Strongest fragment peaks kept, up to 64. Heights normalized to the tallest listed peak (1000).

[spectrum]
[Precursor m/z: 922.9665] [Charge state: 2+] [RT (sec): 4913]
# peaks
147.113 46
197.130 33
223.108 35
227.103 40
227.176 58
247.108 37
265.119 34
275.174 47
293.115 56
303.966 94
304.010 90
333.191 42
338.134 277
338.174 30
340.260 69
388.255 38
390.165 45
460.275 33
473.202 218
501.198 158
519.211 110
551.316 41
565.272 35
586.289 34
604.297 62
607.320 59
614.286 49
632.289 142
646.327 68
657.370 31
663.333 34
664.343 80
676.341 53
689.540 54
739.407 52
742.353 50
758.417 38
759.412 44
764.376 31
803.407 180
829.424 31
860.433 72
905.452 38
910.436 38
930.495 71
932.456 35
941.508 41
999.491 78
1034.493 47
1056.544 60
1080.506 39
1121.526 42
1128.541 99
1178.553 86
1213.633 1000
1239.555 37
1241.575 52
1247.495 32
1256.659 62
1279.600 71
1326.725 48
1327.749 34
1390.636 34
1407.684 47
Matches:
* EPEYIPWTATSGPAGIR, fairly high
Mods: none | Molecular formula: C84H125N21O26 | Monoisotopic mass: 1843.9105 Da | Mass error: +4.3 ppm | Bond coverage: 6 of 16 | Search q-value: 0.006 | Species: Bos taurus | Neutral mass: 1843.918 Da
Peaks accounted for: y(7) = 657.37; y(8) = 758.42; y(10) = 930.50; y(12) = 1213.63; y(12)++ = 607.32; y(13) = 1326.73; b(2) = 227.10; b(4) = 519.21; b(5) = 632.29; b(3)-H2O = 338.13; b(4)-H2O = 501.20; b(5)-H2O = 614.29; a(5) = 604.30; internal-EY-CO = 265.12; internal-EY = 293.12; internal-PEY = 390.17
Probably co-isolated: AYHEQLSVAEITNAC(+57.02)FEPANQM(+15.99)VK/3 at m/z 922.77, with y(1) = 147.11; b(6) = 742.35; y(7) = 803.41; y(8) = 932.46; b(9) = 999.49; b(10) = 1128.54; y(10) = 1239.56

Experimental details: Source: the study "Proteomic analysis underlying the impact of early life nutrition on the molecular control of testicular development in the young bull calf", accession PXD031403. Sampled organism(s): Bos taurus. Conditions of this sample: material: testes parenchyma. Enzyme: trypsin. Data were collected with HCD fragmentation on Q Exactive.